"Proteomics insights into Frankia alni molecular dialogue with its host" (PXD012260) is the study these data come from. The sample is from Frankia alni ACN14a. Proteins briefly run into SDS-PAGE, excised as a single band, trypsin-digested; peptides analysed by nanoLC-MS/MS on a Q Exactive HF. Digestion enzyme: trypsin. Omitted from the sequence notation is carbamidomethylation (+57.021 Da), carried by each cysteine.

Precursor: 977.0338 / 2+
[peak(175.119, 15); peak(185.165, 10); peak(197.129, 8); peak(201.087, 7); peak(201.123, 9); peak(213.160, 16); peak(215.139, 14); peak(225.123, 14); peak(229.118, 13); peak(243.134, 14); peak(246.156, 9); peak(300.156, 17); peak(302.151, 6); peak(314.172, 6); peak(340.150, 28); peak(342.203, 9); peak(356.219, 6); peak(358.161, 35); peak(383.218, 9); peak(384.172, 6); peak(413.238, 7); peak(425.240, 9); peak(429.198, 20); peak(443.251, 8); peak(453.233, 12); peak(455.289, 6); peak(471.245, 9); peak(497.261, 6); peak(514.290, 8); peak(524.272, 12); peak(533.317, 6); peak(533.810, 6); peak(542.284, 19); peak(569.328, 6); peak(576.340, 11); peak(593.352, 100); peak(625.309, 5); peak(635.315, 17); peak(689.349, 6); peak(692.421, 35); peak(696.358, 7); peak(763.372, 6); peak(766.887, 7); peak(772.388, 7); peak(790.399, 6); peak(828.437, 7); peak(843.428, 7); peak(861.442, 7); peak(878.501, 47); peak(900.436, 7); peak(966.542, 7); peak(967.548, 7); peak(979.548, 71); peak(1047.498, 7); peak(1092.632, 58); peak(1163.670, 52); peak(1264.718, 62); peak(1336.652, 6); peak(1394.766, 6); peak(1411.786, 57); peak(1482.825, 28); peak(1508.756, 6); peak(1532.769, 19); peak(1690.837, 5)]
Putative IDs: {"ELDLAFTALTWVPLHAR": 0.99}
PTMs: none
Elemental formula: C92H141N23O24
Monoisotopic mass: 1952.0520 Da
Share of listed intensity explained: 77%
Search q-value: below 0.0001
Source protein: TfxG-like immunity protein against TfxA-like peptides (FRAAL3947, Q0RIS6)
Location: 136-152
Taxon: Frankia alni
Fragment annotation: y1 (175.119), y2 (246.156), y3 (383.218), y5 (593.352), y6 (692.421), y7 (878.501), y8 (979.548), y9 (1092.632), y10 (1163.670), y11 (1264.718), y12 (1411.786), y13 (1482.825), b2 (243.134), b3 (358.161), b4 (471.245), b5 (542.284), b6 (689.349), b7 (790.399), b8 (861.442), y12-NH3 (1394.766), b2-H2O (225.123), b3-H2O (340.150), b4-H2O (453.233), b5-H2O (524.272), b7-H2O (772.388), b8-H2O (843.428), a2 (215.139), a4 (443.251), a5 (514.290), int. VP (197.129), int. LD-CO (201.123), int. LD (229.118), int. DLA (300.156), int. LDL (342.203), int. LDLA (413.238)
Likely co-fragmented peptide: VLIELGLGDSELGTPVAAFFHQPSFER (3+, m/z 977.17): b2 (213.160), b4 (455.289), y5 (635.315), y6 (763.372), y7 (900.436), y8 (1047.498), y11 (1336.652), y13 (1532.769), y15 (1690.837)